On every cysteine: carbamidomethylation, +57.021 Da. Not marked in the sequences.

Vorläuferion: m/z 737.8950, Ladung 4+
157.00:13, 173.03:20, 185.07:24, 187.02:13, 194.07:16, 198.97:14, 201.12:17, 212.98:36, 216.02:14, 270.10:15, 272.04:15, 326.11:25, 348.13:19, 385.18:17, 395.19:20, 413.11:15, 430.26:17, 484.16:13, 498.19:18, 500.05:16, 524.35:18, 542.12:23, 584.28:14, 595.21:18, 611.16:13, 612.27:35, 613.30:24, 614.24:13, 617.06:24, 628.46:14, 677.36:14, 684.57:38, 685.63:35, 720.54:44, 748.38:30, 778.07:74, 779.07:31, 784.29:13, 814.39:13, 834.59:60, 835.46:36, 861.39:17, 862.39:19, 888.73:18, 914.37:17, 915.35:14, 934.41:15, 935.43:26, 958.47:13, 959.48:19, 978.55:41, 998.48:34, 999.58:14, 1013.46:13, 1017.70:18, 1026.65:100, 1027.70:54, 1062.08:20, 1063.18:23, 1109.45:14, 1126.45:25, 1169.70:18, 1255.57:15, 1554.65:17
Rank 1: GDIPDLSQAPSSLLDALEQHLASLEGK(+8)K(+8)
How sure: high, 99%
Mods: a heavy SILAC label on K27 and a heavy SILAC label on K28
Molecular formula: C115[13C]12H210N30[15N]4O45
Calculated monoisotopic mass: 2947.5473 Da
Error: +1.2 ppm
Share of listed intensity explained: 45%
Cleavages seen: 16 of 27
From protein: Phosphatidylinositol-binding clathrin assembly protein (PICALM, Q13492)
Location: 262-289
Species: Homo sapiens
Residues whose order the peaks leave open: G1-D2, P4-D5, S7-Q8, P10-S11, S12-L13, A16-L17, E18-Q19, S23-E25, G26-K28
Peak assignments:
b2 173.03
y3 348.13
b5 498.19
y9++ 500.05
b6 611.16
y11++ 628.46
y6 677.36
y19+++ or y12++ 684.57
y13++ 720.54
y7 748.38
y14++ 778.07
y15++ 834.59
y8 861.39
y25+++ 888.73
y17++ 934.41
y9 998.48
y9 M+1 999.58
y19-H2O++ 1017.70
y19++ 1026.65
y20++ 1062.08
y10 or y21++ 1126.45
y22++ 1169.70
y11 1255.57
y14 1554.65

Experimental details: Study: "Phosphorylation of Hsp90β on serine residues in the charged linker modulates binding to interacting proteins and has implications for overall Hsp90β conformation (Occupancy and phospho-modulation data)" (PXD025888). Organism: Homo sapiens. The experiment used Orbitrap Fusion as its mass spectrometer. Fragments were measured at unit resolution, so match them within 0.5 m/z.